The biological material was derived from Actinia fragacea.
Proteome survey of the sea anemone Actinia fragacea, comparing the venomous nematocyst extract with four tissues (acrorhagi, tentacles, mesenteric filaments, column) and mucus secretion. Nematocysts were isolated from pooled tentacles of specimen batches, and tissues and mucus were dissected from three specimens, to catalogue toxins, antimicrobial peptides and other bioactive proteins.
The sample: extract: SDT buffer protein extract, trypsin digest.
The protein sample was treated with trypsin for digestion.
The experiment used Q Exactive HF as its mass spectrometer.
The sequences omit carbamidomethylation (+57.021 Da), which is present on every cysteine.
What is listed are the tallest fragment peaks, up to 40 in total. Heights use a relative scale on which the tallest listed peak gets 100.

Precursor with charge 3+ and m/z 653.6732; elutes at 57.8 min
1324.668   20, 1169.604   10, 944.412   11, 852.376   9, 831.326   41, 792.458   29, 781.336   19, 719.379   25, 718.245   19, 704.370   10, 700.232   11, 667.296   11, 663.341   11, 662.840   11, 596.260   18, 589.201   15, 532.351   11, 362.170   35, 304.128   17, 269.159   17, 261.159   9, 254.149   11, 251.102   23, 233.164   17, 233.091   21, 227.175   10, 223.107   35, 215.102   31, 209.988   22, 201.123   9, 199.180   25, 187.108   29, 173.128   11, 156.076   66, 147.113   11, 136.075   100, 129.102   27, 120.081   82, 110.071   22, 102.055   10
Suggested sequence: YSASIISDDSKPAELLLH (0.90)
Formula: C87H139N21O30; Mass error: -1.0 ppm; Share of listed intensity explained: 50%; Backbone bonds with an ion: 6 of 17; Neutral mass: 1957.998 Da; Peptide ends: one end was not made by the enzyme; Residues whose order the peaks leave open: Y1-S2, A3-I5, S7-K11, P12-L16
Annotated peaks:
imm E: 102.055
imm H: 110.071
imm Y: 136.075
y1: 156.076
internal SI-CO: 173.128
internal II-CO: 199.180
internal SI: 201.123
a2: 223.107
internal II: 227.175
b2-H2O: 233.091
b2: 251.102
y2: 269.159
b3-H2O: 304.128
y12²⁺: 662.840
y12²⁺ iso1: 663.341
y13²⁺: 719.379
y7: 792.458
y12: 1324.668